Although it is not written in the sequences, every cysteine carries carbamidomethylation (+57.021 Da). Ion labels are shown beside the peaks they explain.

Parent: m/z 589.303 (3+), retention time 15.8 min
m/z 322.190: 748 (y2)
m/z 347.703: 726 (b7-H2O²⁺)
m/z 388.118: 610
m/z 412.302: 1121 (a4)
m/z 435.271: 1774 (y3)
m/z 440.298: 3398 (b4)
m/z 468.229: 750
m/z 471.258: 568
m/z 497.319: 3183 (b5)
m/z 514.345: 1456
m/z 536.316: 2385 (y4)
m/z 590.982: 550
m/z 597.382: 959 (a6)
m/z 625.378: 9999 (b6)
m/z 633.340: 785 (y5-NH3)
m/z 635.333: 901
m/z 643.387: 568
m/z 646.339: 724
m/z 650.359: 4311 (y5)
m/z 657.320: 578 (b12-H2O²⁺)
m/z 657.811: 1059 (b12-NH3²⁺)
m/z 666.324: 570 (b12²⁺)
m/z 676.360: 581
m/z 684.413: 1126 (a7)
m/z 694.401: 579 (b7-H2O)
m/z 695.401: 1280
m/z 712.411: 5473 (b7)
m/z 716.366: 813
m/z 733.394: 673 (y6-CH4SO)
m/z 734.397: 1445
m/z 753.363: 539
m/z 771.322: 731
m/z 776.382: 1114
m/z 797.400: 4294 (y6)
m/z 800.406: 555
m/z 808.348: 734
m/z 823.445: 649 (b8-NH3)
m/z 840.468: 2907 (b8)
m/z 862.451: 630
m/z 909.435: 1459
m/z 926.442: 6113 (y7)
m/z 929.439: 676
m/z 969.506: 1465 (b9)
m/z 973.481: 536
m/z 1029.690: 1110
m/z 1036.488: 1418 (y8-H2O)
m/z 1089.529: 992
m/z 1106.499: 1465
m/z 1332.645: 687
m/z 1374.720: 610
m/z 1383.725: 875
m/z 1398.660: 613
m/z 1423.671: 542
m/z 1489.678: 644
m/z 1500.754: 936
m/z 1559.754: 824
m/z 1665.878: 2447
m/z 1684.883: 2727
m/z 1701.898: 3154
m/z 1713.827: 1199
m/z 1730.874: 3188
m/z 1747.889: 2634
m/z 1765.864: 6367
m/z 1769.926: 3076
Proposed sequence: RLGIGQSQEM[+15.9949]NTLFR
Certainty: confident
Mods: oxidation on M10; Molecular formula: C74H124N24O24S; Monoisotopic mass: 1764.8941 Da; Matched intensity: 52%; Bond coverage: 10 of 14; Observed mass: 1764.887 Da

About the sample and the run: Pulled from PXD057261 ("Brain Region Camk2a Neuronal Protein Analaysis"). The sample originates from Mus musculus. Camk2a+ excitatory neurons in mice were labelled in vivo with a cell-type-specific BONCAT tool (mutant PheRS expressed under Camk2a-Cre), brain regions were dissected, and labelled nascent proteins were enriched and analysed by LC-MS. These runs compare cortex from a BONCAT transgenic mouse with a wild-type background control to identify labelled neuronal proteins. For digestion, trypsin was used. The spectra were recorded on timsTOF Pro.